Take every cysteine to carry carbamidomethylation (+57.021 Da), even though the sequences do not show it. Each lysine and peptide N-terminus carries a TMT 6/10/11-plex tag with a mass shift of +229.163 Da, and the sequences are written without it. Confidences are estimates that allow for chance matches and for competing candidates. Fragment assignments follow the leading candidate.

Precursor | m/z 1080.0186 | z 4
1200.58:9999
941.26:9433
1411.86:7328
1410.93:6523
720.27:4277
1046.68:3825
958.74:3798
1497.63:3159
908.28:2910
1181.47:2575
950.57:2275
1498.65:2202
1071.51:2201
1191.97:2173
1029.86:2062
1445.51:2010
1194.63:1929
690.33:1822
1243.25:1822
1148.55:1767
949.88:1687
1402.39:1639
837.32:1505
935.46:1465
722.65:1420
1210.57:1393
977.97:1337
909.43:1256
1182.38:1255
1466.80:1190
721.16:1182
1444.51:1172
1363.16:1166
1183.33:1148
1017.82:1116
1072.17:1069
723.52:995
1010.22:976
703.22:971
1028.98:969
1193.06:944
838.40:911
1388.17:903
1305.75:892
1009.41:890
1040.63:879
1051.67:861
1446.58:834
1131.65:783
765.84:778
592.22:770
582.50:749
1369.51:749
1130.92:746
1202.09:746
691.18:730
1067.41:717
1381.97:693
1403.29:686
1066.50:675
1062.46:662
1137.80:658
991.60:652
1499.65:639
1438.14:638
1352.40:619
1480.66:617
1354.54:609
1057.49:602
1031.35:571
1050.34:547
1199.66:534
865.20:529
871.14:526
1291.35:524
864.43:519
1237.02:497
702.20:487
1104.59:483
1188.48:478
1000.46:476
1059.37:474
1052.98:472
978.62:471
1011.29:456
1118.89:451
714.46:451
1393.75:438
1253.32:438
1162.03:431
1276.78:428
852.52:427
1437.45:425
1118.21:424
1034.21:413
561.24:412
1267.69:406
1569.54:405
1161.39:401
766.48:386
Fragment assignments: 592.22 (y4+); 720.27 (y5+); 1444.51 (y12+); 949.88 (y14++); 1028.98 (y16++); 1191.97 (y19++); 1276.78 (y21++); 1410.93 (y24++); 561.24 (b3+); 690.33 (b4+); 837.32 (b5+); 1009.41 (b7+); 1066.50 (b8+); 1181.47 (b9+); 1369.51 (b11+); 1497.63 (b12+); 1130.92 (b20++); 958.74 (b24+++); 702.20 (y5-H2O+); 703.22 (y5-NH3+); 1071.51 (b19-H2O++); 908.28 (b6+ or y23+++); 691.18 (b4+ isotope); 721.16 (y5+ isotope); 838.40 (b5+ isotope); 1182.38 (b9+ isotope); 1498.65 (b12+ isotope)
ID: MSLEFATGDSTQPNGGLSHTGTPKPPGVQMDQPCCR
Estimated confidence: 99%
Theoretical neutral mass: 4316.0488 Da; Precursor mass error: -0.8 ppm; Matched intensity: 35%; Bond coverage: 15 of 35; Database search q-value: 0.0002; Organism: Mus musculus; Stretches of unproven order: M1-L3, A6-T7, S10-T11, P13-G15, G16-L17, S18-T20, G21-T22, P23-K24, P25-D31, P33-R36

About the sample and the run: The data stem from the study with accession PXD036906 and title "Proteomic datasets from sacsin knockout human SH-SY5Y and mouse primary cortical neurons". Biological source: Mus musculus. The proteins had been digested by trypsin. Fragmentation was done with CID. Fragment tolerance: 0.5 m/z.